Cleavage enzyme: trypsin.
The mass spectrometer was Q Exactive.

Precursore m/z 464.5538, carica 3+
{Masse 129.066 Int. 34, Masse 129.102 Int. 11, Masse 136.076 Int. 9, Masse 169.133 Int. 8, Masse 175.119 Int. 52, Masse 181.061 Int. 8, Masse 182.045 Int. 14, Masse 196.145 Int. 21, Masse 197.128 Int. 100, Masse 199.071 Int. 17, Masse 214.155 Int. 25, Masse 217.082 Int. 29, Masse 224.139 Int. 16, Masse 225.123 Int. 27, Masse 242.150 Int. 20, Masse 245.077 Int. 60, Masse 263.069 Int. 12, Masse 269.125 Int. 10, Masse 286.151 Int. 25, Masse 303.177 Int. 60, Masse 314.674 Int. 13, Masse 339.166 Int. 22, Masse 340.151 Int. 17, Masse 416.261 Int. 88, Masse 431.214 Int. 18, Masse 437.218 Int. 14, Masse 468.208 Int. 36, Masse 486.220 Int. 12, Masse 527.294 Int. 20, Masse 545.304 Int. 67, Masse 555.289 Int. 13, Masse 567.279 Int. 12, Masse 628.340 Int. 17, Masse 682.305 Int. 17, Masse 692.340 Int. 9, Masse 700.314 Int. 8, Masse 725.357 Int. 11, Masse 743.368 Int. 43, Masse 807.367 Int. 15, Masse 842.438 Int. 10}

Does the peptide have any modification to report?
Yes. The peptide carries the following: oxidation on M7.

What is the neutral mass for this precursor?
First m/z − 1.00728, then × 3: 1390.640 Da.

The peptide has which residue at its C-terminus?
R, arginine.

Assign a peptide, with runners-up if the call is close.
1. QIDEVDM[Oxidation]ELQR: 99%

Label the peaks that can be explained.
175.119 -> y1, 214.155 -> a2, 217.082 -> internal-DE-CO, 224.139 -> b2-H2O, 225.123 -> b2-NH3, 242.150 -> b2, 245.077 -> internal-DE, 263.069 -> internal-DM[Oxidation], 286.151 -> y2-NH3, 303.177 -> y2, 339.166 -> b3-H2O, 340.151 -> b3-NH3, 416.261 -> y3, 468.208 -> b4-H2O, 486.220 -> b4, 527.294 -> y4-H2O, 545.304 -> y4, 567.279 -> b5-H2O, 628.340 -> y5-CH4SO, 682.305 -> b6-H2O, 692.340 -> y5, 700.314 -> b6, 743.368 -> y6-CH4SO, 807.367 -> y6, 842.438 -> y7-CH4SO

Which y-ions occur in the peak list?
y1, y2, y3, y4, y5 and y6.

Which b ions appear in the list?
b2, b4 and b6.